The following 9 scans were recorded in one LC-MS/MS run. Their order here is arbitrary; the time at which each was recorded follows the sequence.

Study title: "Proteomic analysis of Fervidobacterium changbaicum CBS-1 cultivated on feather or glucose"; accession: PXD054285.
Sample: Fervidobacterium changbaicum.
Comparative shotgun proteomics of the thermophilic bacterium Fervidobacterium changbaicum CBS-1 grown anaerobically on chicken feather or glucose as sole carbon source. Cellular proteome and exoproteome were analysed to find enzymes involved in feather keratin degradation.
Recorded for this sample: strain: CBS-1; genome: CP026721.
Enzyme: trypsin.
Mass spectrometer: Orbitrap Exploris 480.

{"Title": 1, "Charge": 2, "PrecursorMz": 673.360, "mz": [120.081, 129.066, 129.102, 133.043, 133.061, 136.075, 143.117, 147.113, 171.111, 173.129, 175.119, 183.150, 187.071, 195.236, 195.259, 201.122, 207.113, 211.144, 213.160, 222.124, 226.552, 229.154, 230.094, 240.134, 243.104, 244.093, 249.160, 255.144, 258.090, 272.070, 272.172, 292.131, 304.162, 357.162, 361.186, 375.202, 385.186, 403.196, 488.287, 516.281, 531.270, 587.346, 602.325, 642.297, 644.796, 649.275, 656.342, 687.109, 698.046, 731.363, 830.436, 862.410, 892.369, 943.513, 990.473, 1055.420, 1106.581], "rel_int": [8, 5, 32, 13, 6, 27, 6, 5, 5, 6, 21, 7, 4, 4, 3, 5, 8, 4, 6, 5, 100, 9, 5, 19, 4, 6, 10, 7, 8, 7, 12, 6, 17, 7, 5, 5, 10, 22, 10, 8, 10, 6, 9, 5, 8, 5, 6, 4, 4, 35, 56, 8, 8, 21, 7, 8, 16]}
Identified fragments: {"y1 +R": 175.119, "y2 +E": 304.162, "y3 +G": 361.186, "y5 +IQ": 602.325, "y6 +E": 731.363, "y7 +V": 830.436, "y8 +I": 943.513, "y9 +Y": 1106.581, "b2 +[-17.0265]-QK": 240.134, "b3 +Y": 403.196, "b4 +I": 516.281, "b2-H2O": 222.124, "b3-H2O": 385.186, "a3": 375.202, "a4": 488.287, "internal GE": 187.071, "internal IV": 213.160, "Y immonium": 136.075}
Likeliest peptide: [-17.0265]-QKYIVEIQGER
Certainty: high, 99%
tR = 55.6 min

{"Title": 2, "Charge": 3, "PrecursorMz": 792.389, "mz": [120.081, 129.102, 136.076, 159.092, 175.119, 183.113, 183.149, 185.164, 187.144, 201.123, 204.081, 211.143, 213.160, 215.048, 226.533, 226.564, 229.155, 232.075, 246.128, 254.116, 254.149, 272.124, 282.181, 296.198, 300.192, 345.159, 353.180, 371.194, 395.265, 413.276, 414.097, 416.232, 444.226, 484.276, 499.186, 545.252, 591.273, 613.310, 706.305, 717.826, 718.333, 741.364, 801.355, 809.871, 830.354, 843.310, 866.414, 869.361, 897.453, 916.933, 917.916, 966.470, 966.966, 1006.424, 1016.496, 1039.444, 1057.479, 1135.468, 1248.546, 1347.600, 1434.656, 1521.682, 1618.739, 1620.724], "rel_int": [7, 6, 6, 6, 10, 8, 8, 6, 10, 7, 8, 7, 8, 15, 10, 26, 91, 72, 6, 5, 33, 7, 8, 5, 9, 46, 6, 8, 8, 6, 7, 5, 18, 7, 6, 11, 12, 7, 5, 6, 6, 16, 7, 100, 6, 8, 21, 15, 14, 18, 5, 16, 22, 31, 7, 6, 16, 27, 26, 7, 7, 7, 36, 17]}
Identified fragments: {"y1 +R": 175.119, "y5": 591.273, "y6 +D": 706.305, "y7 +Y": 869.361, "y8 +H": 1006.424, "y9 +E": 1135.468, "y10 +I": 1248.546, "y11 +V": 1347.600, "y12 +S": 1434.656, "y12(2+)": 717.826, "y13 +S": 1521.682, "y14 +P": 1618.739, "y14(2+)": 809.871, "y15(2+) +L": 866.414, "y16(2+) +T": 916.933, "y17(2+) +V": 966.470, "b2 +AC[+57.0215]": 232.075, "b3 +L": 345.159, "b4 +V": 444.226, "y14-NH3(2+)": 801.355, "a2": 204.081, "a4": 416.232, "internal VT-H2O": 183.113, "internal LP-CO": 183.149, "internal LV-CO": 185.164, "internal VT": 201.123, "internal LP": 211.143, "internal LV": 213.160, "internal PSS-H2O": 254.116, "internal PSS": 272.124, "internal VVT-H2O": 282.181, "internal VVT": 300.192, "internal PSSV": 371.194, "internal LVVT": 413.276, "internal PSSVI": 484.276, "Y immonium": 136.076, "y12(2+) iso1": 718.333, "y17(2+) iso1": 966.966}
Likeliest peptide: AC[+57.0215]LVVTLPSSVIEHYDESAER
Certainty: high, 99%
tR = 83.9 min

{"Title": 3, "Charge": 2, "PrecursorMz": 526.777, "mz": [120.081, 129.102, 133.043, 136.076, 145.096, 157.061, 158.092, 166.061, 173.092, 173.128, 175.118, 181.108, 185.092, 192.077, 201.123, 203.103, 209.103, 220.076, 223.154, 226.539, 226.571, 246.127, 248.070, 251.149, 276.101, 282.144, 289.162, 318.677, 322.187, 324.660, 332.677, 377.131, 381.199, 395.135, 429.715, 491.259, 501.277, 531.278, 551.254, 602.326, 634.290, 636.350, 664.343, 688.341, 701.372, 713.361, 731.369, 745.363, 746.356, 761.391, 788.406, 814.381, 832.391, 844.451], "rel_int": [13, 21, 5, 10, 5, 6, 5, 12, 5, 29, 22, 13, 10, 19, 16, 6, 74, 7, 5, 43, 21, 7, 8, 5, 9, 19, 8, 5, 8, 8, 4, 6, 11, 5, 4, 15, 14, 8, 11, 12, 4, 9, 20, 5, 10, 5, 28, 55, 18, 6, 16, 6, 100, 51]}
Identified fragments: {"y1 +R": 175.118, "y2 +N": 289.162, "y5 +ALE": 602.326, "y6 +E": 731.369, "y7 +I": 844.451, "y8(2+) +H": 491.259, "b2 +AH": 209.103, "b3 +I": 322.187, "y1-NH3": 158.092, "y6-H2O": 713.361, "a2": 181.108}
Likeliest peptide: AHIEALENR
Certainty: high, 99%
tR = 20.6 min

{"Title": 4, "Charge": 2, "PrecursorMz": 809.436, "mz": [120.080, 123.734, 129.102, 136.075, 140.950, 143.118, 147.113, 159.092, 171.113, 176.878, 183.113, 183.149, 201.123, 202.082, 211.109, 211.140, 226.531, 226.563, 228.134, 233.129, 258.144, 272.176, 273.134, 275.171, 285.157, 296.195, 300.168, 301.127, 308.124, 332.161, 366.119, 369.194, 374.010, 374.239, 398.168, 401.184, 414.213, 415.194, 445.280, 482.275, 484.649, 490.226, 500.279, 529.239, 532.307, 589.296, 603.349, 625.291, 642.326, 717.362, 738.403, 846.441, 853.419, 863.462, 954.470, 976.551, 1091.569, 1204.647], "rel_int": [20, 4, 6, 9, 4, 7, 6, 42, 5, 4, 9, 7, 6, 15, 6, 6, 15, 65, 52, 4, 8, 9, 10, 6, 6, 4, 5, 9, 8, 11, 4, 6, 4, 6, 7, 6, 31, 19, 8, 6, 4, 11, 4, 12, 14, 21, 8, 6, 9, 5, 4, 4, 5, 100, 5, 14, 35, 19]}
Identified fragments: {"y1 +K": 147.113, "y2 +Q": 275.171, "y3 +V": 374.239, "y4 +A": 445.280, "y5 +S": 532.307, "y6 +A": 603.349, "y8 +PY": 863.462, "y9 +I": 976.551, "y10 +D": 1091.569, "y11 +L": 1204.647, "b2 +IN": 228.134, "b3 +W": 414.213, "b5 +LD": 642.326, "y1-H2O": 129.102, "y2-NH3": 258.144, "y8-NH3": 846.441, "b2-NH3": 211.109, "b5-NH3": 625.291, "internal AV-CO": 143.118, "internal AV": 171.113, "internal NW-CO": 273.134, "internal NW": 301.127, "internal PYA": 332.161, "internal WLD": 415.194, "internal PYASA": 490.226, "internal NWLD": 529.239, "internal PYASAV": 589.296, "Y immonium": 136.075, "W immonium": 159.092}
Likeliest peptide: INWLDIPYASAVQK
Certainty: high, 99%
tR = 93.0 min

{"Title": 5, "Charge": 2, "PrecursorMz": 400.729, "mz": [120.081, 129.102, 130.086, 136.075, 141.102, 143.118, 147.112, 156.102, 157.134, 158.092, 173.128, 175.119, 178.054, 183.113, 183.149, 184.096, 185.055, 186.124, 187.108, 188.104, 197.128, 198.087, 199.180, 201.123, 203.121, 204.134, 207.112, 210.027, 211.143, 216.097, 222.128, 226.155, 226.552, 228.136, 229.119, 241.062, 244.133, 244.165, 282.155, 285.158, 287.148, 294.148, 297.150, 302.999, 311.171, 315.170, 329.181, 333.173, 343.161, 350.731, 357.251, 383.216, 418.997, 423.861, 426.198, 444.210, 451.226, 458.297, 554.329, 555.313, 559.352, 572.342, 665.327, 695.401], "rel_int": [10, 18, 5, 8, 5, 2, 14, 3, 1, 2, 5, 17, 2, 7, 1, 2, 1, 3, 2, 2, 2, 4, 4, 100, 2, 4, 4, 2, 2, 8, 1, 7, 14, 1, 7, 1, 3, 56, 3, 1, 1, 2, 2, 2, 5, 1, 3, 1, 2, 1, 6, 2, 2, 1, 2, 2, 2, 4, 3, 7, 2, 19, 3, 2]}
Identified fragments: {"y1 +K": 147.112, "y2 +P": 244.165, "y3 +L": 357.251, "y4 +T": 458.297, "y5 +N": 572.342, "b2 +DL": 229.119, "b3 +N": 343.161, "b4 +T": 444.210, "y1-H2O": 129.102, "y1-NH3": 130.086, "y2-H2O": 226.155, "y5-H2O": 554.329, "y5-NH3": 555.313, "b4-H2O": 426.198, "a2": 201.123, "a3": 315.170, "internal LP-CO": 183.149, "internal NT-CO": 188.104, "internal NT-H2O": 198.087, "internal LP": 211.143, "internal NT": 216.097, "internal LN": 228.136, "internal LNT-H2O": 311.171, "internal LNT": 329.181}
Likeliest peptide: DLNTLPK
Certainty: high, 99%
tR = 35.1 min

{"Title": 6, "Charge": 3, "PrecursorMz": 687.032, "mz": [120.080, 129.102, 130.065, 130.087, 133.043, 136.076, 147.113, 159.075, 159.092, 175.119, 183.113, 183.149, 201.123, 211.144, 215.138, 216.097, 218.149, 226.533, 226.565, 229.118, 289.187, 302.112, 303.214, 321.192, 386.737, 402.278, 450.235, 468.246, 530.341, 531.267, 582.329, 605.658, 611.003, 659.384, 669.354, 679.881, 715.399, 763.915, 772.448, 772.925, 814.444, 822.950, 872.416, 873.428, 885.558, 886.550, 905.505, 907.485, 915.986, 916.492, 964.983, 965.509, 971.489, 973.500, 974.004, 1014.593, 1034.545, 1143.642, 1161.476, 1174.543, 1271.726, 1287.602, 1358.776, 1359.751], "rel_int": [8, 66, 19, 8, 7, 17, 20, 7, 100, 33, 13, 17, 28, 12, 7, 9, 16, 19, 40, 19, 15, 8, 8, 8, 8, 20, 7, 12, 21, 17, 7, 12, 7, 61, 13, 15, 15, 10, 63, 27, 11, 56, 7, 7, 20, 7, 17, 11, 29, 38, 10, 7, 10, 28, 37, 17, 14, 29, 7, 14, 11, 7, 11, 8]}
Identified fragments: {"y1 +R": 175.119, "y2 +K": 303.214, "y3 +V": 402.278, "y4 +Q": 530.341, "y5 +E": 659.384, "y6(2+) +I": 386.737, "y7 +L": 885.558, "y8 +E": 1014.593, "y9 +E": 1143.642, "y10 +K": 1271.726, "y11 +S": 1358.776, "y11(2+)": 679.881, "y12(2+) +A": 715.399, "y14(2+) +TN": 822.950, "y15(2+) +W": 915.986, "y16(2+) +D": 973.500, "b2 +LD": 229.118, "b10": 1174.543, "b11 +L": 1287.602, "y5-H2O(2+)": 321.192, "y13-NH3(2+)": 763.915, "y14-NH3(2+)": 814.444, "y15-NH3(2+)": 907.485, "y16-NH3(2+)": 964.983, "a2": 201.123, "internal AS": 159.075, "internal TN": 216.097, "internal DW": 302.112, "W immonium": 159.092, "y15(2+) iso1": 916.492, "y16(2+) iso1": 974.004}
Likeliest peptide: LDWTNASKEELIEQVKR
Certainty: high, 99%
tR = 61.1 min

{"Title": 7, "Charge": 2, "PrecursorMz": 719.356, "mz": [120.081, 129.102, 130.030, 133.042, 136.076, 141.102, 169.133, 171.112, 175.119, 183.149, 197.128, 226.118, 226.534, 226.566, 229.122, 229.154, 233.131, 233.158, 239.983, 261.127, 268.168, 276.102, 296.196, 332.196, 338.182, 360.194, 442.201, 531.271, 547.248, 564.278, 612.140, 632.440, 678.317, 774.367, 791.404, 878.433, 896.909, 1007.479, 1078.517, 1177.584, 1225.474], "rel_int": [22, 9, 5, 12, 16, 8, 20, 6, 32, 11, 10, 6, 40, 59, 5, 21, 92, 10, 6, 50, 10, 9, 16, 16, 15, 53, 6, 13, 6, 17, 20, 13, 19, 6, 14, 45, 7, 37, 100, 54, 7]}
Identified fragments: {"y1 +R": 175.119, "y2 +Y": 338.182, "y4 +PE": 564.278, "y5 +N": 678.317, "y6 +I": 791.404, "y7 +S": 878.433, "y8 +E": 1007.479, "y9 +A": 1078.517, "y10 +V": 1177.584, "b2 +M[+15.9949]L": 261.127, "b3 +V": 360.194, "y4-NH3": 547.248, "b2-CH4SO": 197.128, "b3-CH4SO": 296.196, "a2": 233.131, "a3": 332.196, "internal VA": 171.112, "Y immonium": 136.076}
Likeliest peptide: M[+15.9949]LVAESINPEYR
Certainty: high, 99%
tR = 60.9 min

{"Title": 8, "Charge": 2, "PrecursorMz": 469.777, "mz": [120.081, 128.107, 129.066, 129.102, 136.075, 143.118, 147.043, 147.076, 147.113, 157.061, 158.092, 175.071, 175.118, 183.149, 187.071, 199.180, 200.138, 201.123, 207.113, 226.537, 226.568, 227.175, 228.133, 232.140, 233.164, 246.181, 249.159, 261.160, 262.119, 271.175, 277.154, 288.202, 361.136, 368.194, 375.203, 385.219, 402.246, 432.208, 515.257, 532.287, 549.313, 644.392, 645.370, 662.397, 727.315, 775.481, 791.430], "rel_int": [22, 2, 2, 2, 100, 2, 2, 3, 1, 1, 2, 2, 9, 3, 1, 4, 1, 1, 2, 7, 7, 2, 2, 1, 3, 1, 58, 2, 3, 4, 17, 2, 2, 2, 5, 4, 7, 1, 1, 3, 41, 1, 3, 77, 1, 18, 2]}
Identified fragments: {"y1 +R": 175.118, "y2 +L": 288.202, "y3 +N": 402.246, "y4 +F": 549.313, "y5 +I": 662.397, "y6 +L": 775.481, "b2 +YL": 277.154, "y1-NH3": 158.092, "y2-NH3": 271.175, "y3-NH3": 385.219, "y4-NH3": 532.287, "y5-NH3": 645.370, "a2": 249.159, "internal LI-CO": 199.180, "internal NL-CO": 200.138, "internal LI": 227.175, "internal NL": 228.133, "internal IF-CO": 233.164, "internal IF": 261.160, "internal FN": 262.119, "internal IFN": 375.203, "F immonium": 120.081, "Y immonium": 136.075}
Likeliest peptide: YLIFNLR
Certainty: high, 99%
tR = 80.1 min

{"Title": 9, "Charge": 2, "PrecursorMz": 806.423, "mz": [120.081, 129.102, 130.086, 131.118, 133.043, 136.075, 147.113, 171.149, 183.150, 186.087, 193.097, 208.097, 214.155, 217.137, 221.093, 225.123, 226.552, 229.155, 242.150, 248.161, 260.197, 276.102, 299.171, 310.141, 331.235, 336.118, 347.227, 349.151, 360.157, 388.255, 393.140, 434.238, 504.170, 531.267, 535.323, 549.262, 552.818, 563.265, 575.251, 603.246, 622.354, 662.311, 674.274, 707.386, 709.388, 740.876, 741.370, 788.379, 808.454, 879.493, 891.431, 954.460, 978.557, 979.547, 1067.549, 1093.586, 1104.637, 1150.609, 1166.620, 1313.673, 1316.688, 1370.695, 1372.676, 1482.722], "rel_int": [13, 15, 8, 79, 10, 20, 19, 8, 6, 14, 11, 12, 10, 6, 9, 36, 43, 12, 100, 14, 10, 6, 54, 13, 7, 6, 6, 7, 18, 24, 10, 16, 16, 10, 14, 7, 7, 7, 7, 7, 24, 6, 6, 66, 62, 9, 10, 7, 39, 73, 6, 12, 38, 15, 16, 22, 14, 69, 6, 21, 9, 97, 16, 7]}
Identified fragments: {"y1 +K": 147.113, "y2 +I": 260.197, "y3 +A": 331.235, "y4 +G": 388.255, "y5 +F": 535.323, "y6 +S": 622.354, "y7 +S": 709.388, "y8 +V": 808.454, "y9 +A": 879.493, "y10 +V": 978.557, "y11 +D": 1093.586, "y12 +G": 1150.609, "y13 +Y": 1313.673, "y14 +G": 1370.695, "b2 +LQ": 242.150, "b3 +G": 299.171, "y1-H2O": 129.102, "y1-NH3": 130.086, "y15-H2O(2+)": 740.876, "y15-NH3(2+)": 741.370, "b2-NH3": 225.123, "a2": 214.155, "internal QG": 186.087, "internal GY-CO": 193.097, "internal GY": 221.093, "internal YGD": 336.118, "internal QGY": 349.151, "internal GYGD": 393.140, "F immonium": 120.081, "Y immonium": 136.075}
Likeliest peptide: LQGYGDVAVSSFGAIK
Certainty: high, 99%
tR = 73.7 min